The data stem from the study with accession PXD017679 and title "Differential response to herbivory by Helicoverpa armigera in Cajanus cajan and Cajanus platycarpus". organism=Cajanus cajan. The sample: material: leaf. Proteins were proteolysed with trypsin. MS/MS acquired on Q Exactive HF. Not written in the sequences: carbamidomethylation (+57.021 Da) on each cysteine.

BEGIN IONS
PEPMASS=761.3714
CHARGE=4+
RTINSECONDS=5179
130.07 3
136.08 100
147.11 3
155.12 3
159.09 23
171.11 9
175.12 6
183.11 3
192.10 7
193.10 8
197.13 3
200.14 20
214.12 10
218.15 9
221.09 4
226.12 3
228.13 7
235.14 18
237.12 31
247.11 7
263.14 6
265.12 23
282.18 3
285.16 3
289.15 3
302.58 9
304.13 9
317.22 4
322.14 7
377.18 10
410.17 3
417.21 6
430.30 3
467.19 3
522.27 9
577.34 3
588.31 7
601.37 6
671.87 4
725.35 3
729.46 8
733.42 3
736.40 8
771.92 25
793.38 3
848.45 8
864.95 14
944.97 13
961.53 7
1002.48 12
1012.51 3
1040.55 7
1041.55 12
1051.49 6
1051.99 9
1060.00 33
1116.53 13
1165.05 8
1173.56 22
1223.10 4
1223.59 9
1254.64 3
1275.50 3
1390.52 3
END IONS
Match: LGYTYVNIDDCWAELNRDDKGNLVAK
P(correct): 99%
Runners-up: none found
PTMs: only the fixed ones; Chemical formula: C133H204N36O44S; Theoretical neutral mass: 3041.4553 Da; Mass error: +0.4 ppm; Intensity explained: 80%; Bond coverage: 17 of 25; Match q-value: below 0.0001; Precursor neutral mass: 3041.456 Da
Peak identities: 147.11 -> y1, 218.15 -> y2, 317.22 -> y3, 430.30 -> y4, 601.37 -> y6, 729.46 -> y7, 671.87 -> y12++, 736.40 -> y13++, 771.92 -> y14++, 864.95 -> y15++, 944.97 -> y16++, 1002.48 -> y17++, 1060.00 -> y18++, 1116.53 -> y19++, 1173.56 -> y20++, 1223.10 -> y21++, 171.11 -> b2, 200.14 -> y2-H2O, 1051.49 -> y18-NH3++, 1165.05 -> y20-NH3++, 417.21 -> b4-H2O, 793.38 -> b7-H2O, 193.10 -> internal GY-CO, 214.12 -> internal VN, 221.09 -> internal GY, 228.13 -> internal NI, 235.14 -> internal YV-CO, 237.12 -> internal YT-CO, 247.11 -> internal YT-H2O, 263.14 -> internal YV, 265.12 -> internal YT, 285.16 -> internal GNL, 304.13 -> internal GYT-H2O, 322.14 -> internal GYT, 377.18 -> internal YVN, 136.08 -> immonium Y, 159.09 -> immonium W, 1223.59 -> y21++ isotope